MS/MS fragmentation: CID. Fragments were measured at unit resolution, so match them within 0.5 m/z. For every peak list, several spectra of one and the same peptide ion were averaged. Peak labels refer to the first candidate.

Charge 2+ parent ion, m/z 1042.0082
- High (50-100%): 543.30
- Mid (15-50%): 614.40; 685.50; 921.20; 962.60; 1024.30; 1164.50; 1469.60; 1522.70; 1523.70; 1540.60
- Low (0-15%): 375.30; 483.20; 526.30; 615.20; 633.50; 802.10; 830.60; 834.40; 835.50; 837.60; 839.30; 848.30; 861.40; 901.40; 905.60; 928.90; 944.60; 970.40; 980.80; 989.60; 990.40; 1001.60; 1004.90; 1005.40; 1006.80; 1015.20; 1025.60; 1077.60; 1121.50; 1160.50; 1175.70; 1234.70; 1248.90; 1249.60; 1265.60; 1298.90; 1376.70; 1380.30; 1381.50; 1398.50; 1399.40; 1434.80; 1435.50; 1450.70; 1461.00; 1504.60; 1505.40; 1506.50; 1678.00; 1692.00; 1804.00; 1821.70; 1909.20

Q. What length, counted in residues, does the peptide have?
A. 20 residues.

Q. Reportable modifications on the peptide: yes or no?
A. No modifications to list.

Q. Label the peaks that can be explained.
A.
- y3, 375.30
- y5, 543.30
- y6, 614.40
- y7, 685.50
- y8, 848.30
- y9, 905.60
- y10, 962.60
- y11, 1077.60
- y12, 1164.50
- y13, 1265.60
- y15, 1450.70
- y17, 1678.00
- y18^2+, 921.20
- b10, 1121.50
- b13, 1398.50
- b14, 1469.60
- b15, 1540.60
- b18, 1821.70
- y5-NH3, 526.30
- y10-H2O, 944.60
- y14-NH3, 1376.70
- b8-H2O, 901.40
- b9-NH3, 989.60
- b11-H2O, 1160.50
- b13-NH3, 1381.50
- b15-H2O, 1522.70
- b15-NH3, 1523.70
- b18-H2O, 1804.00
- b13 13C, 1399.40

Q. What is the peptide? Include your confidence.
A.
1. EIYLNGQTSDGGYAAPAISR, firm, 99%

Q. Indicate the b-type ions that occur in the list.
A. b10, b13, b14, b15 and b18.

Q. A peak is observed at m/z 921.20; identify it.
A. The identity of the m/z 921.20 peak is y18^2+: the last 18 residues (YLNGQTSDGGYAAPAISR), charge 2+.